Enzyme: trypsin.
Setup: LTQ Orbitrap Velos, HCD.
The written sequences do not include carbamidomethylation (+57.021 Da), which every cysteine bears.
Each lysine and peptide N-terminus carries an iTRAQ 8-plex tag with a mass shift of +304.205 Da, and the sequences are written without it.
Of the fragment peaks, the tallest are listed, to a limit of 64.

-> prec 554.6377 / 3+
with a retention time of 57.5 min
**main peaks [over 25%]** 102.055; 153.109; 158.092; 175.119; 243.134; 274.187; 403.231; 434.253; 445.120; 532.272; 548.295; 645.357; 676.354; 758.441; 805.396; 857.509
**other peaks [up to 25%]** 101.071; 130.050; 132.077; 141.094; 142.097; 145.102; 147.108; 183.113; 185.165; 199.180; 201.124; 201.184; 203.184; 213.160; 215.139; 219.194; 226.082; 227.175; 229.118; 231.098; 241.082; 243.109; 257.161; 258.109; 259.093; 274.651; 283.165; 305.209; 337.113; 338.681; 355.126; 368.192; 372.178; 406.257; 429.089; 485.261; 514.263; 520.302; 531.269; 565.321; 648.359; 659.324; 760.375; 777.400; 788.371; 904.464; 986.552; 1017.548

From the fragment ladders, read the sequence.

Precursor m/z 554.6377, charge 3+, neutral mass 1660.891 Da.

Reading from the C-terminal end, the y series starts at water plus a proton (19.018):
y1 175.119: +156.101 = R
y2 274.187: +99.068 = V
y3 403.231: +129.044 = E
y4 532.272: +129.041 = E
y5 645.357: +113.085 = L/I
y6 758.441: +113.084 = L/I
y7 857.509: +99.068 = V
y8 986.552: +129.043 = E
Remaining mass between the last y ion and MH+: 675.35 = a gap, not read here

b series, reading in from the N-terminus, initial value a proton (1.007):
b1 434.253: +433.246 = E with the terminal +304.21
b2 548.295: +114.042 = N
b3 676.354: +128.059 = Q
b4 805.396: +129.042 = E
b5 904.464: +99.068 = V
b6 1017.548: +113.084 = L/I

The match is the peptide ENQEVILEEVR. Its calculated mass is 1660.894 Da. Caveat: nothing in these steps tells L from I.

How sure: almost certain
Peak labels: 101.07 (imm(Q)); 102.06 (imm(E)); 158.09 (y(1)-17); 175.12 (y(1)); 185.17 (internal-VI-28); 199.18 (internal-IL-28); 201.12 (internal-EV-28); 213.16 (internal-VI); 215.14 (internal-LE-28); 227.18 (internal-IL); 229.12 (internal-EV); 231.10 (internal-EE-28); 241.08 (internal-EE-18); 243.11 (internal-NQ); 243.13 (internal-LE); 257.16 (y(2)-17); 258.11 (internal-QE); 259.09 (internal-EE); 274.19 (y(2)); 305.21 (intact tag); 372.18 (internal-LEE); 403.23 (y(3)); 406.26 (a(1)); 434.25 (b(1)); 485.26 (y(8)-17(2+)); 514.26 (y(4)-18); 520.30 (a(2)); 531.27 (b(2)-17); 532.27 (y(4)); 548.30 (b(2)); 645.36 (y(5)); 648.36 (a(3)); 659.32 (b(3)-17); 676.35 (b(3)); 758.44 (y(6)); 777.40 (a(4)); 788.37 (b(4)-17); 805.40 (b(4)); 857.51 (y(7)); 904.46 (b(5)); 986.55 (y(8)); 1017.55 (b(6))